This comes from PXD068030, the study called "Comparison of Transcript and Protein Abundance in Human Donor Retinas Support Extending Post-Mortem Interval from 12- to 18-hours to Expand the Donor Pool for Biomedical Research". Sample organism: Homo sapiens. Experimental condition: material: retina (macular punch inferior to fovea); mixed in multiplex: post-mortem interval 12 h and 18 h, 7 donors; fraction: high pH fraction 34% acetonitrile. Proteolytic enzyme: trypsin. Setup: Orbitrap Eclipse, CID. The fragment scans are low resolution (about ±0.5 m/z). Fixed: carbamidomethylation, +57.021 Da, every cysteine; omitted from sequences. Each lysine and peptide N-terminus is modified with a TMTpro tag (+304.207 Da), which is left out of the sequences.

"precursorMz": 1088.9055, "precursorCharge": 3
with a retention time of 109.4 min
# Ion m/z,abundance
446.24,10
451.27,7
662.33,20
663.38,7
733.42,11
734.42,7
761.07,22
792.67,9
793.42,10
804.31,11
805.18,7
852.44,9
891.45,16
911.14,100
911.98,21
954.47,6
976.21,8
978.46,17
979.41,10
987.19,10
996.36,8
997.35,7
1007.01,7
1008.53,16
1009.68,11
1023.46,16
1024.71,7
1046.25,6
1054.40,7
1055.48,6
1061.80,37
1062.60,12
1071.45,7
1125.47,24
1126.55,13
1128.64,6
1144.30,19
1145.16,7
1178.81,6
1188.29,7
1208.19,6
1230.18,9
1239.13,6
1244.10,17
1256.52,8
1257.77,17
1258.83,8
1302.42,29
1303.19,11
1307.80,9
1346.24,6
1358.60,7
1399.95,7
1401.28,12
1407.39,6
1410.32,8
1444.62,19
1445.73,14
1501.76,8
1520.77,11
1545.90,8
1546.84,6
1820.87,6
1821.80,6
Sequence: LVSTFGVGLENVSNVSTMFSSAASESLAR
Est. probability: 0.90
PTMs: only the fixed ones
Formula: C135[13C]7H231N35[15N]2O48S
Theoretical neutral mass: 3263.6668 Da
Precursor mass error: +8.5 ppm
Intensity explained: 64%
Protein match: Transformation/transcription domain-associated protein (TRRAP, Q9Y4A5)
Location: 3374-3402
Labelled peaks:
446.24	y4
662.33	y6
663.38	y6 iso1
733.42	y7
761.07	b12++
804.31	y8
805.18	y8 iso1
852.44	b5
891.45	y9
911.14	b15++
954.47	b16++
978.46	y10
1008.53	b7
1009.68	b7 iso1
1061.80	b18-H2O++
1125.47	y11
1126.55	y11 iso1
1144.30	b19++
1256.52	y12
1257.77	b22-H2O++
1302.42	b23++
1307.80	b10
1401.28	b25-H2O++
1410.32	b25++
1444.62	y14
1445.73	y14 iso1
1520.77	b12
1545.90	b28++
1820.87	b15
1821.80	b15 iso1